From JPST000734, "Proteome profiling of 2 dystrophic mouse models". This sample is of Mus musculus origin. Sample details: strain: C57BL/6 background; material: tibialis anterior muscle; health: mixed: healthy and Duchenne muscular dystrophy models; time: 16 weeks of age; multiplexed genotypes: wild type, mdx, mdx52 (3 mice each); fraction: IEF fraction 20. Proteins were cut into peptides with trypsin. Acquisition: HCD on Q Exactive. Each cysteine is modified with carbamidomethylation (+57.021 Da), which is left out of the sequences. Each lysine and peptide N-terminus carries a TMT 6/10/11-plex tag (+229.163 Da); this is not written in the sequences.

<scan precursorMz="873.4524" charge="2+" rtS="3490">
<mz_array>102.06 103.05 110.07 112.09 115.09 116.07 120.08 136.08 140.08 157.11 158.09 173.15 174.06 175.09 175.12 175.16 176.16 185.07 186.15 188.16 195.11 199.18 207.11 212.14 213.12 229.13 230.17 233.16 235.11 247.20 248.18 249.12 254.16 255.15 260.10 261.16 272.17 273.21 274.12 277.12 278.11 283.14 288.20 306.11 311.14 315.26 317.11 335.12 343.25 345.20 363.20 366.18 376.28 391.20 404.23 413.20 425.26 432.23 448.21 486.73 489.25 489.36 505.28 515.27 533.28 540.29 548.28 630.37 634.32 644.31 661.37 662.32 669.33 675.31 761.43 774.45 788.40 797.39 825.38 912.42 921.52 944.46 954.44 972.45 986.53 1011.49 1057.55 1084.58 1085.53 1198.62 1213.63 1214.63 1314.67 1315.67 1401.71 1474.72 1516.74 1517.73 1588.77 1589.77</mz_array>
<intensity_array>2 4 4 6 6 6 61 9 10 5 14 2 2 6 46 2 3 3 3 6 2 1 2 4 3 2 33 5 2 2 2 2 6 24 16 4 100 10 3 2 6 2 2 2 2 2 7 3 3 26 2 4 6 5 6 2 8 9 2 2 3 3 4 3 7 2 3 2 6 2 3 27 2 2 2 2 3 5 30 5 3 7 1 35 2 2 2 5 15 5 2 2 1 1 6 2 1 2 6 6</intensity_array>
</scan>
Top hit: DSTEYFIIFEPR
Confidence: 99%
Mods: only the fixed ones
Calculated monoisotopic mass: 1744.8875 Da
Bond coverage: 10 of 11
Protein: Structural maintenance of chromosomes flexible hinge domain-containing protein 1 (Smchd1, Q6P5D8)
Neutral mass: 1744.890 Da
Order not shown by the fragments: F9-E10
Fragment matches:
  102.06 E immonium
  112.09 R-NH3 immonium
  120.08 F immonium
  136.08 Y immonium
  157.11 y1-H2O
  158.09 y1-NH3
  175.12 y1
  230.17 whole tag
  233.16 internal FI-CO
  249.12 internal FE-CO
  254.16 y2-H2O
  255.15 y2-NH3
  261.16 internal FI
  272.17 y2
  277.12 internal FE
  283.14 internal YF-CO
  311.14 internal YF
  345.20 b1
  404.23 a2
  432.23 b2
  505.28 a3
  515.27 b3-H2O
  533.28 b3
  548.28 y4
  634.32 a4
  644.31 b4-H2O
  661.37 y5
  662.32 b4
  774.45 y6
  797.39 a5
  825.38 b5
  921.52 y7
  944.46 a6
  954.44 b6-H2O
  972.45 b6
  1057.55 a7
  1084.58 y8
  1085.53 b7
  1198.62 b8
  1213.63 y9
  1214.63 y9 13C
  1314.67 y10
  1315.67 y10 13C
  1401.71 y11
  1474.72 b10